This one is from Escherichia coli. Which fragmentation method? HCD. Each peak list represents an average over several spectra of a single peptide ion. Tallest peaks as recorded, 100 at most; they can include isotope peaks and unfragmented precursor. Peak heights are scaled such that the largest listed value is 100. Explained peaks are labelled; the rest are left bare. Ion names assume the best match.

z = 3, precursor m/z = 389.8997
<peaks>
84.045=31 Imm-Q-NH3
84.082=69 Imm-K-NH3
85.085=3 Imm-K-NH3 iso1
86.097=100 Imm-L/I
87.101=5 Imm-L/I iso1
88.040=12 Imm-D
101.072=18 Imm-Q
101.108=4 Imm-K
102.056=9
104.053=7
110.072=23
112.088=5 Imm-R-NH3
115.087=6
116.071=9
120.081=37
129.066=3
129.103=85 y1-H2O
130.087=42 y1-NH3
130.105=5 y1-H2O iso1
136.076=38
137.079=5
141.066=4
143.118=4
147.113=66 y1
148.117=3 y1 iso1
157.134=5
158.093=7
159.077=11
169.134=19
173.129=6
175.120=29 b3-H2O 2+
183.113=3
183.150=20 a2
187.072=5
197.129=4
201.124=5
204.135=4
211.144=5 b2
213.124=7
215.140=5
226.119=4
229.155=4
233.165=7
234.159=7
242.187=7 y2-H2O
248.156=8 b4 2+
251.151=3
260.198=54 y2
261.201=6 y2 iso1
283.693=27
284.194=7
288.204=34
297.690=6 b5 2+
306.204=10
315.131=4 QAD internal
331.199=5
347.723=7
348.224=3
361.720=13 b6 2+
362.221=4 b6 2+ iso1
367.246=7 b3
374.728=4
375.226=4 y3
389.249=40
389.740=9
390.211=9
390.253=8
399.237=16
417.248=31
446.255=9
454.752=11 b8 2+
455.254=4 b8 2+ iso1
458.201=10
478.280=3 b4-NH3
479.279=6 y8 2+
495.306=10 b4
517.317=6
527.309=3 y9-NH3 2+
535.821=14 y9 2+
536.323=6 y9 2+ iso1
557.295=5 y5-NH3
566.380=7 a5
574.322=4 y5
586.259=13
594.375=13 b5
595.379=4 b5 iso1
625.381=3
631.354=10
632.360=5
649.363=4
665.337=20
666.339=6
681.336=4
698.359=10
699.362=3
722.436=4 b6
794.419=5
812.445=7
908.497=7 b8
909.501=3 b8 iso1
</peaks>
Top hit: PLRQVQADLK
Confidence: very strong, 99%
PTMs: none
Calculated mass: 1166.6772 Da
Explained intensity: 56%
Cleavages seen: 9 of 9
From protein: Cell division protein DamX (damX, P11557)
Position in protein: 419-428
Species: Escherichia coli
Stretches of unproven order: none